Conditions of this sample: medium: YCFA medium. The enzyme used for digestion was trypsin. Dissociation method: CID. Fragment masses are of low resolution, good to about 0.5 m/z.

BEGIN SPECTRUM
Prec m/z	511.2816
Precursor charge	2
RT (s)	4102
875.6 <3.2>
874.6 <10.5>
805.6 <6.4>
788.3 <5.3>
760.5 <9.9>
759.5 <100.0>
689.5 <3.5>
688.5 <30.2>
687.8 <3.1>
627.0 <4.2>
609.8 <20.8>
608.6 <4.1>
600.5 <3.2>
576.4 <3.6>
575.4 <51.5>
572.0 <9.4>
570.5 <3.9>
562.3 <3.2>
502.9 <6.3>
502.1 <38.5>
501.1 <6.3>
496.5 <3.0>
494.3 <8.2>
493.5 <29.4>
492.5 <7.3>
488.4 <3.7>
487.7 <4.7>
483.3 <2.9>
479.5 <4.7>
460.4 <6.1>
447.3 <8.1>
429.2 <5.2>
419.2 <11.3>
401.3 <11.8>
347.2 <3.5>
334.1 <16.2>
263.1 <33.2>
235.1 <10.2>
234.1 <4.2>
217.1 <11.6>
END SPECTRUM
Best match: FDAIDLLSK - 0.99
Modifications: none; Chemical formula: C47H76N10O15; Precursor error: -0.5 ppm; Bonds covered: 7 of 8; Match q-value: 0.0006; Source protein: Sucrose phosphorylase (SAMN02745229_01878, A0A1M5Z0U6); Position in protein: 180-188
Fragment assignments: y7 at 759.5; y5 at 575.4; prec-18(2+) at 502.1; b2 at 263.1; y6 at 688.5; b3 at 334.1; y8 at 874.6; a2 at 235.1; y7 isotope at 760.5; b4 at 447.3; y4 at 460.4; b7 at 788.3; y2 at 234.1; y5 isotope at 576.4; y3 at 347.2; y6 isotope at 689.5; b5 at 562.3